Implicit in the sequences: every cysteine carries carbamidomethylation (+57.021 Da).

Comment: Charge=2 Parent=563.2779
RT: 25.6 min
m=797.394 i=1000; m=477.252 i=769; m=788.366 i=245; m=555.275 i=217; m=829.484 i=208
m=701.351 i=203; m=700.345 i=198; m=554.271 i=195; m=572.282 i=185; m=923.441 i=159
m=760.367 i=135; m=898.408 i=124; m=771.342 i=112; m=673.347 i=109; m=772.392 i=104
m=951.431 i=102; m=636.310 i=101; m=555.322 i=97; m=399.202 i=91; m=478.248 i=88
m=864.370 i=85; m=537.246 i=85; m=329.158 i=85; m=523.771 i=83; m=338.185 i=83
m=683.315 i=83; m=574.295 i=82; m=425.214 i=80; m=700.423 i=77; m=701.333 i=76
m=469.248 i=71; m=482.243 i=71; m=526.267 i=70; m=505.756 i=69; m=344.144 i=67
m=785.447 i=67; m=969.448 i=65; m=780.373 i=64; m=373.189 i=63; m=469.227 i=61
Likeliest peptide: GDRPQFSYR
How sure: firm
Alternatives: none
Chemical formula: C49H72N16O15
Precursor error: +4.4 ppm
Explained intensity: 64%
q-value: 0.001
Residues whose order the peaks leave open: G1-D2
Assigned peaks: 329.16 is b3, 338.19 is y2, 373.19 is PQF internal, 399.20 is y6++, 425.21 is y3, 477.25 is y7++, 537.25 is b5-NH3, 554.27 is b5, 572.28 is y4, 673.35 is a6, 683.32 is b6-H2O, 700.35 is y5, 701.33 is b6, 771.34 is b7-NH3, 780.37 is y6-NH3, 788.37 is b7, 797.39 is y6, 923.44 is a8, 951.43 is b8

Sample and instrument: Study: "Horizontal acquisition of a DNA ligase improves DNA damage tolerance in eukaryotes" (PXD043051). Source species: Adineta vaga. Sample conditions: material: whole animal soluble protein extract. The proteins were cleaved with trypsin. MS instrument: timsTOF Pro.